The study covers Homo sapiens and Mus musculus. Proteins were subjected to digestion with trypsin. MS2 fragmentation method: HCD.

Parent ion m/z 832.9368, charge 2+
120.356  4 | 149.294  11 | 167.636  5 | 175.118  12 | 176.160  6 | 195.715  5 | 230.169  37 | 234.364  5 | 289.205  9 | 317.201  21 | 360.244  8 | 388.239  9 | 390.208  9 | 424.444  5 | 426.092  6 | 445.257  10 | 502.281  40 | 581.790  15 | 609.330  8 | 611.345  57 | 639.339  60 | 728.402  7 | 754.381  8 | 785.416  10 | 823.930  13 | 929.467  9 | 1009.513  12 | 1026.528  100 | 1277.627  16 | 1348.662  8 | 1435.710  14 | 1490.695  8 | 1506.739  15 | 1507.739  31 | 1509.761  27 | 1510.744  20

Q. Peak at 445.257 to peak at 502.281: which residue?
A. The gap amounts to 57.024; the matching residue is glycine (G) at residue mass 57.021.

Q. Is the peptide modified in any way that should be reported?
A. Yes, it has a TMT 6/10/11-plex tag on the N-terminus.

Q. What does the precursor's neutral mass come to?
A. 1663.859 Da, where the mass equals 2 times (m/z − 1.00728).

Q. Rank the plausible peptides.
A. [TMT6plex]-SAGGHPGSGPQLGTGR
How sure: 99%

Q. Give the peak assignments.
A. 175.118 = y_1, 230.169 = whole tag, 289.205 = a_1, 317.201 = b_1, 360.244 = a_2, 388.239 = b_2, 390.208 = y_4, 445.257 = b_3, 502.281 = b_4, 581.790 = b_11++, 611.345 = a_5, 639.339 = b_5, 728.402 = y_7, 785.416 = y_8, 823.930 = precursor-H2O++, 929.467 = y_10, 1026.528 = y_11, 1277.627 = y_14, 1348.662 = y_15

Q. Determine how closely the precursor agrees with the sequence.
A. The m/z should be 832.9369 in theory, so the error is -0.2 ppm.